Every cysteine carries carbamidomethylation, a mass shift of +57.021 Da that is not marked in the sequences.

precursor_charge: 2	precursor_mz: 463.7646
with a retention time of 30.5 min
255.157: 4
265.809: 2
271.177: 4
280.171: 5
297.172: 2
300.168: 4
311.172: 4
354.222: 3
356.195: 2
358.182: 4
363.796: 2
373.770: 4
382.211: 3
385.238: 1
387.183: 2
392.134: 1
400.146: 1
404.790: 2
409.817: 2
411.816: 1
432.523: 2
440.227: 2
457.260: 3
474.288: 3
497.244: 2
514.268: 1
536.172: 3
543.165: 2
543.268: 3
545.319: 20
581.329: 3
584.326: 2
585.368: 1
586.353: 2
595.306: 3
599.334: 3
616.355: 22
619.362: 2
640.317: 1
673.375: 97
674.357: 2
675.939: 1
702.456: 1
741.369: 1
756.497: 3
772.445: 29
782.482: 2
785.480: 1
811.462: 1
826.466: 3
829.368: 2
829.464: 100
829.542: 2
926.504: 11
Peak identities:
  271.177 y2-NH3
  300.168 y5-NH3²⁺
  311.172 b4
  382.211 b5
  457.260 y3-NH3
  474.288 y3
  545.319 y4
  599.334 y5-NH3
  616.355 y5
  673.375 y6
  772.445 y7
  829.464 y8
Peptide: PGVGAAWLR (prob. 0.99)
Formula: C43H67N13O10; Error: +1.4 ppm; Bonds covered: 6 of 8; Protein match: O-antigen polymerase (CCNA_00164, A0A0H3C5B6); Position in protein: 531-539; Neutral mass: 925.515 Da

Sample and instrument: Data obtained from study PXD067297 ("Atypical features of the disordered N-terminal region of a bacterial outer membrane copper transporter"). Sample species: Caulobacter vibrioides NA1000. Recorded for this sample: strain: NA1000; medium: PYE. Enzymatic digestion was performed using trypsin. The peptides were measured on timsTOF Pro.